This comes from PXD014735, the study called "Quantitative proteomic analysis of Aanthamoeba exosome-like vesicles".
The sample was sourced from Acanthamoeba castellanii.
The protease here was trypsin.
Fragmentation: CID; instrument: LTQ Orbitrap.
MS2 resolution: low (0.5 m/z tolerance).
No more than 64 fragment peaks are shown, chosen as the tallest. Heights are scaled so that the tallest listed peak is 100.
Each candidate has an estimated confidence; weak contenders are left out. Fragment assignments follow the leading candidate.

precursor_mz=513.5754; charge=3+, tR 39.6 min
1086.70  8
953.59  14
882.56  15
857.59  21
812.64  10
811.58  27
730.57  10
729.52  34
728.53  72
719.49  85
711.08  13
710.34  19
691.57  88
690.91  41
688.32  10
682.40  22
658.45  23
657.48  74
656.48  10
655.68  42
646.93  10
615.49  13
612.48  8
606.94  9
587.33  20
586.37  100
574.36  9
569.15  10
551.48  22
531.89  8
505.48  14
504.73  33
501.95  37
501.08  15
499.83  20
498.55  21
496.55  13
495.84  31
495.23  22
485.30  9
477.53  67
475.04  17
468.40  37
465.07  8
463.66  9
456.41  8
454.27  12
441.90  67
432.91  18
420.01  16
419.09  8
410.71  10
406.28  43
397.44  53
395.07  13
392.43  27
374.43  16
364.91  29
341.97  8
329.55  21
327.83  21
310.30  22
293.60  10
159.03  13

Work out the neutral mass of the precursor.
It is 1537.704 Da, since (m/z − 1.00728) × 3 gives that value.

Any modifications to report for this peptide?
Nope.

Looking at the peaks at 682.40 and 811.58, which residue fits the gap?
Gap: 129.18 | Match: glutamate (E) | Residue mass: 129.04

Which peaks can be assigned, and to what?
310.30 [y2], 341.97 [b7^2], 364.91 [y6^2], 397.44 [b8-H2O^2], 406.28 [b8^2], 432.91 [b9-H2O^2], 441.90 [b9^2], 454.27 [b5], 468.40 [b10-H2O^2], 477.53 [b10^2], 586.37 [y4], 587.33 [y4 13C], 615.49 [b12^2], 655.68 [y11^2], 657.48 [y5], 658.45 [y5 13C], 682.40 [b7], 690.91 [y12^2], 719.49 [y13^2], 728.53 [y6], 729.52 [y6 13C], 811.58 [b8], 812.64 [b8 13C], 857.59 [y7], 882.56 [b9], 953.59 [b10]

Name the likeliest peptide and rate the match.
TGASHDLEAAFEYK
Confidence: 99%
Could also be: n/a

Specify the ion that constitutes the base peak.
m/z 586.37 = y4; the last 4 residues (FEYK), charge 1+.

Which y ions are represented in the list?
y2, y4, y5, y6, y7, y11, y12 and y13.